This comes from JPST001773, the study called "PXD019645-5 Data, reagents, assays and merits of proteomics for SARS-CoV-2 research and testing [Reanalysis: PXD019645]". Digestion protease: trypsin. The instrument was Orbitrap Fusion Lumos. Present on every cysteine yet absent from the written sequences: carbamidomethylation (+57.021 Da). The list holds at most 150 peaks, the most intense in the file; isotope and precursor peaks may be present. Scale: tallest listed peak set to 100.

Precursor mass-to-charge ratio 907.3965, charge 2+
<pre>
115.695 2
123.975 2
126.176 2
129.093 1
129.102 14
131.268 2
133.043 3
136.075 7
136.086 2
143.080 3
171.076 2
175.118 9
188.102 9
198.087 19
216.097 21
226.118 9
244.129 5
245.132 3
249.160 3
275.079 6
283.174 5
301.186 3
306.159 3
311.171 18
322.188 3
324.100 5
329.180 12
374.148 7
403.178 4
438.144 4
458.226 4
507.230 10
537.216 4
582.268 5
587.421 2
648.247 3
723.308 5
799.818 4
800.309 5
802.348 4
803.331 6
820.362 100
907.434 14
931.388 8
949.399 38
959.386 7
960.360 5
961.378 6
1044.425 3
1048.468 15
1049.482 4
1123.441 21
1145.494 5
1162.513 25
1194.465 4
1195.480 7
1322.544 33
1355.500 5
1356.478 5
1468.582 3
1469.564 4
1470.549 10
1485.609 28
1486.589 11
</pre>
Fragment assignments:
- 175.118: y(1) +R
- 306.159: y(2) +M
- 507.230: y(4) +SN
- 723.308: y(6) +SE
- 820.362: y(7) +P
- 949.399: y(8) +E
- 1048.468: y(9) +V
- 1162.513: y(10) +N
- 1322.544: y(11) +C
- 1485.609: y(12) +Y
- 216.097: b(2) +NT
- 329.180: b(3) +I
- 403.178: y(3)-NH3
- 802.348: y(7)-H2O
- 803.331: y(7)-NH3
- 931.388: y(8)-H2O
- 1145.494: y(10)-NH3
- 1468.582: y(12)-NH3
- 198.087: b(2)-H2O
- 311.171: b(3)-H2O
- 188.102: a(2)
- 301.186: a(3)
- 275.079: internal CN
- 324.100: internal YC
- 374.148: internal CNV
- 438.144: internal YCN
- 133.043: imm C(cam)
- 136.075: imm Y
Top candidate: NTIYCNVEPSESNMR [near certain, 99%]
PTMs: only the fixed ones; Chemical formula: C73H116N22O28S2; Theoretical neutral mass: 1812.7771 Da; Precursor error: +0.8 ppm; Backbone bonds with an ion: 11 of 14; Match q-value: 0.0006